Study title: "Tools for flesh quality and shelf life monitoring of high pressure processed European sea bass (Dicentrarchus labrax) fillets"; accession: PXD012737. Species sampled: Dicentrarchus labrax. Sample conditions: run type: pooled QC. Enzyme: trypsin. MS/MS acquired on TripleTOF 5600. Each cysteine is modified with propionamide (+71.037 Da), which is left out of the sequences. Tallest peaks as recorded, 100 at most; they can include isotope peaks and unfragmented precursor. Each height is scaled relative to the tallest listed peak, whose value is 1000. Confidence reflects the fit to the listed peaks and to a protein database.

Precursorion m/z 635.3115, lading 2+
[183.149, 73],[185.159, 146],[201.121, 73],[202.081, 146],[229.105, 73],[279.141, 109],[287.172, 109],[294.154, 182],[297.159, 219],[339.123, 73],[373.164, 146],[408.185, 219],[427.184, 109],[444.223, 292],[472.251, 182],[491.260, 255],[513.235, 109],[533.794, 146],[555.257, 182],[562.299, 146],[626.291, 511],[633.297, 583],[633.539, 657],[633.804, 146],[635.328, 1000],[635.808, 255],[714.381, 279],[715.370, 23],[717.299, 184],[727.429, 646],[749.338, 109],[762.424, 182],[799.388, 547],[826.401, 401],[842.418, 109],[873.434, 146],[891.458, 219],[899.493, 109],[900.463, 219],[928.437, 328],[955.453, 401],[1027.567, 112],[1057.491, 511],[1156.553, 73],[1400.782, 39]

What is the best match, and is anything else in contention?
NSLESLAFNM(ox)K
Estimated confidence: 99%

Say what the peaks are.
ion	m/z
b(2)	202.081
a(3)	287.172
y(2)	294.154
b(3)-H2O	297.159
y(3)	408.185
b(4)-NH3	427.184
y(4)-CH4SO	491.260
b(5)-H2O	513.235
y(4)	555.257
y(5)-CH4SO	562.299
y(5)	626.291
b(7)	715.370
y(7)	826.401
y(8)-CH4SO	891.458
y(8)	955.453

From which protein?
Heat shock cognate 70 (A0A8C4F5Y9), residues 580 to 590.

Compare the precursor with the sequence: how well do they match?
The deviation from the calculated m/z of 635.3108 is +1.1 ppm.

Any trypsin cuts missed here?
Missed cleavages: none.